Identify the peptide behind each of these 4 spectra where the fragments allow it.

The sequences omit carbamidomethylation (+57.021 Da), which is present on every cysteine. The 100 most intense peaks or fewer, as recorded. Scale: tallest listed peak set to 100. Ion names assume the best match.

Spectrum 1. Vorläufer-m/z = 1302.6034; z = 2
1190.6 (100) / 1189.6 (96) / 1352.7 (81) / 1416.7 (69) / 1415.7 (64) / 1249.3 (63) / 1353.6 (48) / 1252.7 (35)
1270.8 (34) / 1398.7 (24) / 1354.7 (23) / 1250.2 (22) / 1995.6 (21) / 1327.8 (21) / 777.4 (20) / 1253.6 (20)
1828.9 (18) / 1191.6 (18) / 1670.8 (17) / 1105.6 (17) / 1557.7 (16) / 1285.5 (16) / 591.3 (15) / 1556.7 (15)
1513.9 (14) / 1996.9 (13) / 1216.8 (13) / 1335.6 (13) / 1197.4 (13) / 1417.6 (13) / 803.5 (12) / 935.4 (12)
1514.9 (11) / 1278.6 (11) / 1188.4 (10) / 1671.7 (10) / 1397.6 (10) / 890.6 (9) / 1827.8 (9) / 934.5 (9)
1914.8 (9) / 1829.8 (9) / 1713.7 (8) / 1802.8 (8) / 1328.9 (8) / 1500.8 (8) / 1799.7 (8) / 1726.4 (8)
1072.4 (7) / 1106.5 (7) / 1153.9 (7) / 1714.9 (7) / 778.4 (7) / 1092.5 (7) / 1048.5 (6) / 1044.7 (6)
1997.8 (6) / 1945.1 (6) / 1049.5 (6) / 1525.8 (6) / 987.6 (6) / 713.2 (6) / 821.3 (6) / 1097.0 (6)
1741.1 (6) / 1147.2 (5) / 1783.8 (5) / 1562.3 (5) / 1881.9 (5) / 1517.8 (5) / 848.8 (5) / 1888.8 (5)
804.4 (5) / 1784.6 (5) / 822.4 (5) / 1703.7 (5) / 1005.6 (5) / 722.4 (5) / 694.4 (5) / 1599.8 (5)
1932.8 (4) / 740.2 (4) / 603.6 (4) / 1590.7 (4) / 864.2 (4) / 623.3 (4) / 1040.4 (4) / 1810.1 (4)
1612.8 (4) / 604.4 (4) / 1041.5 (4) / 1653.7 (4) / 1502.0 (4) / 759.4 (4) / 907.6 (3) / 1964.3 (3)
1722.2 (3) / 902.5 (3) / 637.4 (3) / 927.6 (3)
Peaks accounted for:
591.3 y4
777.4 y6 +SV
890.6 y7 +I
1005.6 y8 +D
1092.5 y9 +S
1189.6 y10 +P
1352.7 y11 +Y
1556.7 y13 +GF
1670.8 y14 +N
821.3 b7
934.5 b8 +I
1048.5 b9 +N
1105.6 b10 +G
1252.7 b11 +F
1415.7 b12 +Y
1599.8 b14 +PS
1714.9 b15 +D
1827.8 b16 +I
1914.8 b17 +S
759.4 y6-H2O
987.6 y8-H2O
1335.6 y11-NH3
1653.7 y14-NH3
803.5 b7-H2O
1397.6 b12-H2O
1398.7 b12-NH3
1996.9 b18-NH3
778.4 y6 isotope
1106.5 b10 isotope
1253.6 b11 isotope
1353.6 y11 isotope
1416.7 b12 isotope
1557.7 y13 isotope
1671.7 y14 isotope
1997.8 b18-NH3 isotope
First choice: (+26.02)-SVSLTCM(+15.99)INGFYPSDISVEWEK
Assignment confidence: very likely, 90%
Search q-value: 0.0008

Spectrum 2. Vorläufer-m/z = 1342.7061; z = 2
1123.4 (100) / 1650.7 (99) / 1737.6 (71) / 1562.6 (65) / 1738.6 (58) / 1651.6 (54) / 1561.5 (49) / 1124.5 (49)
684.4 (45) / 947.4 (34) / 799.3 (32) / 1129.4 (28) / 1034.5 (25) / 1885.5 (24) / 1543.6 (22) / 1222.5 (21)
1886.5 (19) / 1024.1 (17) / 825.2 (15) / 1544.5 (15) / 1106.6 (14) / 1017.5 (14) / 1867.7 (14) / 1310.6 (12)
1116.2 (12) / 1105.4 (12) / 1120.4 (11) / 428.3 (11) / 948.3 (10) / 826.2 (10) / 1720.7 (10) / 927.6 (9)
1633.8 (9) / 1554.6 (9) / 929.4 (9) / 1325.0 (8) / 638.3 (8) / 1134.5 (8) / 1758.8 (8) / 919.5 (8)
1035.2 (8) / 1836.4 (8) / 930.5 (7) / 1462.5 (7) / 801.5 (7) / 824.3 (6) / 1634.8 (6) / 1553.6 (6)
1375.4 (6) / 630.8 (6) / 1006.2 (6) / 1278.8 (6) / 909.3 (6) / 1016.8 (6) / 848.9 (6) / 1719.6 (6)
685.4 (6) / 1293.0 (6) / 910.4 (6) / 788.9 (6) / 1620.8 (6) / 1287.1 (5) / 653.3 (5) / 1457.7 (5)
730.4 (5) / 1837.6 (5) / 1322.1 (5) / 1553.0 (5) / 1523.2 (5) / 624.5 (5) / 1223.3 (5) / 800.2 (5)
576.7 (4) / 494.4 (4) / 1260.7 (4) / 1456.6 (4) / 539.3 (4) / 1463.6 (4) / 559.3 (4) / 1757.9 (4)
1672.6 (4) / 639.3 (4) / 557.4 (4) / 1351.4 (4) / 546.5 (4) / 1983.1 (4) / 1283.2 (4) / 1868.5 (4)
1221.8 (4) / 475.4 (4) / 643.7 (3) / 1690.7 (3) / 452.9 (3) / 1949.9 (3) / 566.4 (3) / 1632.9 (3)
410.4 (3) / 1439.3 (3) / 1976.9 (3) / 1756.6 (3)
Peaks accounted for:
684.4 y7
799.3 y8 +N(+0.98)
927.6 y9 +Q
1123.4 y11 +PV
1222.5 y12 +V
1456.6 y14 +FS
1553.6 y15 +P
1650.7 y16 +P
1737.6 y17 +S
1949.9 y19 +LV
1024.1 y20^2 +P
1129.4 y22^2 +PL
1221.8 y24^2 +GQ
638.3 b8
947.4 b11 +PLV
1034.5 b12 +S
1561.5 b17
1757.9 b19 +PV
539.3 y5-NH3
909.3 y9-H2O
1105.4 y11-H2O
1106.6 y11-NH3
1633.8 y16-NH3
1720.7 y17-NH3
929.4 b11-H2O
1017.5 b12-NH3
1543.6 b17-H2O
1983.1 b21-H2O
919.5 a11
428.3 y4 or b6
639.3 b8 isotope
685.4 y7 isotope
800.2 y8 isotope
948.3 b11 isotope
1124.5 y11 isotope
1544.5 b17-H2O isotope
1634.8 y16-NH3 isotope
1651.6 y16 isotope
1738.6 y17 isotope
First choice: GGGAGQPLPLVSPPFSVPVQN(+0.98)GAQPPSK
Assignment confidence: likely, 70%
Alternatives: GGGAGQPLPLVSPPFSVPVQNGAQ(+0.98)PPSK (long shot, 25%)
The doubt is over which residue is modified.
Protein match: Protein capicua homolog (CIC, Q96RK0) | Organism: Homo sapiens

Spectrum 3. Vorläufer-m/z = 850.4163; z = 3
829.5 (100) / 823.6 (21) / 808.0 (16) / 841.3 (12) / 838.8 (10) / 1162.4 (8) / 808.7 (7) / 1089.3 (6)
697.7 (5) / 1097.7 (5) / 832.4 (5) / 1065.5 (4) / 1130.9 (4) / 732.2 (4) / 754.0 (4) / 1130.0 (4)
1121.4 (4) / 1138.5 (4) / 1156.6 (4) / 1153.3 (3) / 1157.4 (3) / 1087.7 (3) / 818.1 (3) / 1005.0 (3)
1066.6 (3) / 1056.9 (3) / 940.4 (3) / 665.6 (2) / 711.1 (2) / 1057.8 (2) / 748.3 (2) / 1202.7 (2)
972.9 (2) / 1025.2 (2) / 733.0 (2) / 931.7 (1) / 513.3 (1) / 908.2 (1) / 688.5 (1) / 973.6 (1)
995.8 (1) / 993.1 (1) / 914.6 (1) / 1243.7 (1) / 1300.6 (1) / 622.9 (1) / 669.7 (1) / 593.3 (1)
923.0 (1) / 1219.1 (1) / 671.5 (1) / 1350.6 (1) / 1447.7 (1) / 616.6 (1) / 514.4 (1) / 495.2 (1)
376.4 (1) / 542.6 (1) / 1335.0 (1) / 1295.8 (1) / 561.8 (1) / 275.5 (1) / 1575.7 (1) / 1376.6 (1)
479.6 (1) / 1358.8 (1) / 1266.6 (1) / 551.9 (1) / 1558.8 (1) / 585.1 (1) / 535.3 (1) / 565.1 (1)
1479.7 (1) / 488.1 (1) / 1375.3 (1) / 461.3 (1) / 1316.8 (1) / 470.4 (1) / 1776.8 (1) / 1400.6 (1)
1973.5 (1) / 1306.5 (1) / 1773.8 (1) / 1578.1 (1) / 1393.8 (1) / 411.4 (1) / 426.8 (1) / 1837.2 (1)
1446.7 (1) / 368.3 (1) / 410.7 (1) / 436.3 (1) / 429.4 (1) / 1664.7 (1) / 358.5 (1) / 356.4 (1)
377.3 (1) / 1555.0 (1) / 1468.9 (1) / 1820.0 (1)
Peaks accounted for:
732.2 y6
1121.4 y9 +M(+15.99)QN
697.7 y12^2 +ESG
832.4 y14^2 +RL
940.4 y16^2 +ES
1005.0 y17^2 +E
808.0 y21^3
829.5 y7-NH3
823.6 y14-H2O^2
1138.5 b10-NH3
First choice: KLLEGEESRLESGM(+15.99)QNM(+15.99)SIHTK
Assignment confidence: long shot, 25%
Alternatives: KLLEGEESRLESGMQNM(+15.99)SIH(+15.99)TK (long shot, 5%); anything else (likely, 70%)
The doubt is over which residue is modified.

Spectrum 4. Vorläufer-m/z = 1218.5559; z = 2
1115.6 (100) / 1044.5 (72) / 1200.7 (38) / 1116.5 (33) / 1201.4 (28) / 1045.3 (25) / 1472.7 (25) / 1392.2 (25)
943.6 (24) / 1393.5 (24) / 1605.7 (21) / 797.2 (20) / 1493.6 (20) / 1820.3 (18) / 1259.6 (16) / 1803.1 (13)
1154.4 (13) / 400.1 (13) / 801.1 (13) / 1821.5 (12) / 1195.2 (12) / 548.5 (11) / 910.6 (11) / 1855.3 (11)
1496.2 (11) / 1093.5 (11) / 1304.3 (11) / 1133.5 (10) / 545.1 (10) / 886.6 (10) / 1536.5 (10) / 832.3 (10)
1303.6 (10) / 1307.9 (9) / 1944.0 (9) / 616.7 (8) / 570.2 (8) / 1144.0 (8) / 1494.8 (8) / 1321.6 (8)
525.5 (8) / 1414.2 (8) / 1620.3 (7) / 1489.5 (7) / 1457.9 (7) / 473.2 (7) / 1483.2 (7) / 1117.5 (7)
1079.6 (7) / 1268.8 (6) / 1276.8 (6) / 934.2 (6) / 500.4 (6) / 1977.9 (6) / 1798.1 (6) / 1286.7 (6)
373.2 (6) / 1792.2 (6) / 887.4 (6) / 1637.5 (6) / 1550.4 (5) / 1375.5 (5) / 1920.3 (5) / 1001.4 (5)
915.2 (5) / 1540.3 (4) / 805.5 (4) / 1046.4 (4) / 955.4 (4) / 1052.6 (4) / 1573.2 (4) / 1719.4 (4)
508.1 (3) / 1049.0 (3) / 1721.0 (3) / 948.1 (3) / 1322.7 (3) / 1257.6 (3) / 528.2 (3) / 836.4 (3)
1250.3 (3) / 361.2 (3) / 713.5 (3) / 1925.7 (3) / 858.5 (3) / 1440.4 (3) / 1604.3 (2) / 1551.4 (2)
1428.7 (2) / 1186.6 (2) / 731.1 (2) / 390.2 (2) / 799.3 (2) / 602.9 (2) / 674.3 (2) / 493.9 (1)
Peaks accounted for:
799.3 y6
886.6 y7 +S
943.6 y8 +G
1044.5 y9 +T
1115.6 y10 +A
832.3 b8
1321.6 b13
1493.6 b15 +AT
1637.5 b17 +GS
390.2 y3-NH3
1472.7 y14-NH3
1133.5 b11-H2O
1303.6 b13-H2O
887.4 y7 isotope
1045.3 y9 isotope
1116.5 y10 isotope
1322.7 b13 isotope
First choice: VSCLGVTDDGM(+15.99)AVATGSW(+3.99)DSFLK
Assignment confidence: very likely, 85%
Alternatives: anything else (long shot, 15%)
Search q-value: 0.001

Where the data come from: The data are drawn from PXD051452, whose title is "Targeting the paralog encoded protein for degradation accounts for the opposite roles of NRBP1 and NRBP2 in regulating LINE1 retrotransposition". The sample analysed here came from Homo sapiens. Peptides were generated by digestion with trypsin. Fragments were measured at unit resolution, so match them within 0.5 m/z.